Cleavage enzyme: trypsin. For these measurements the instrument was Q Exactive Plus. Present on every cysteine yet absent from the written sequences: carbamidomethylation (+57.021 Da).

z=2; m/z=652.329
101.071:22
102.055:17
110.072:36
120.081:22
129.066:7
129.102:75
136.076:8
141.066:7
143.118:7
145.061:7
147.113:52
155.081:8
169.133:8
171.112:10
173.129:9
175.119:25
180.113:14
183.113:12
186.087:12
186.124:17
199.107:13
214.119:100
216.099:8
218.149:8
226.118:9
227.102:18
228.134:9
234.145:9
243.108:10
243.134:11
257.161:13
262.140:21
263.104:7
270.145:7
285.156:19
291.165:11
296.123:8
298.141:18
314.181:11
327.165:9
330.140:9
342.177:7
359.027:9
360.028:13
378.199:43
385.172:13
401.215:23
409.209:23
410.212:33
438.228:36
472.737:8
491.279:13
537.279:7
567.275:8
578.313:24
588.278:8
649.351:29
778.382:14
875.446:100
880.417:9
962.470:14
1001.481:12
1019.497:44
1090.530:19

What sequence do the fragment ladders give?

From precursor m/z 652.329 and charge 2+, the neutral mass comes to 1302.643 Da.

y series, C-terminal end first, starting from the mass of water plus a proton (19.018):
y1 147.113: +128.095 = K
y2 234.145: +87.032 = S
y3 291.165: +57.020 = G
y4 378.199: +87.034 = S
y5 491.279: +113.080 = L/I
y6 578.313: +87.034 = S
y7 649.351: +71.038 = A
y8 778.382: +129.031 = E
y9 875.446: +97.064 = P
y10 962.470: +87.024 = S
y11 1019.497: +57.027 = G
y12 1090.530: +71.033 = A
End of the y ladder to MH+: 213.12 = possibly G + R, or N + V

b ladder, starting at 1.007 for a proton, read from the N-terminus:
b? 214.119: +213.112 = possibly G + R, or N + V
b? 285.156: +71.037 = A
b? 342.177: +57.021 = G

These singly charged ions give only part of the sequence: [gap 213.112]AGSPEASLSGSK. L stands for leucine or isoleucine, which have the same mass.

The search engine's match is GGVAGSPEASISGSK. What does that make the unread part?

213.112 Da is GGV, whose residues add up to 213.111.
Whole peptide: calculated 1302.642 Da, measured 1302.643.

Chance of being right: 99%
Fragment matches:
int(AG-CO) 101.071
immonium E 102.055
int(AG) 129.066
y1-H2O 129.102
int(VA-CO) 143.118
int(GS) 145.061
y1 147.113
int(VA) 171.112
a3 186.124
int(PE-CO) 199.107
b3 214.119
int(AGS) 216.099
int(PE) 227.102
int(GVA) 228.134
y2 234.145
a4 257.161
b4 285.156
y3 291.165
int(PEA) 298.141
a5 314.181
b5 342.177
y4 378.199
int(SPEA) 385.172
y9++ 438.228
y10-H2O++ 472.737
y5 491.279
y6 578.313
y7 649.351
y8 778.382
y9 875.446
y10 962.470
y11-H2O 1001.481
y11 1019.497
y12 1090.530